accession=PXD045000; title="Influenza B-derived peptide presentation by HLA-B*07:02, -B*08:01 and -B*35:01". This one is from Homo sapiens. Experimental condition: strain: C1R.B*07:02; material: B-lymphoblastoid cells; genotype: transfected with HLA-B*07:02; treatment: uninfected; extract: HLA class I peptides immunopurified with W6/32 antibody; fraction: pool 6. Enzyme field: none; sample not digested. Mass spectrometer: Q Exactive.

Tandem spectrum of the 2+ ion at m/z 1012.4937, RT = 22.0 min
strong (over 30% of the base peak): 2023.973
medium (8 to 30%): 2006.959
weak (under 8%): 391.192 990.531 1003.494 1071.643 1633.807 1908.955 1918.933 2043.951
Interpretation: DRNTQIYKAQAQTDRES
Conf.: toss-up, 60%
Other candidates: other (toss-up, 40%)
Peak assignments: 2023.97 = prec, 1908.96 = y16, 1633.81 = b14, 1918.93 = b16, 1003.49 = prec-18^2, 391.19 = y3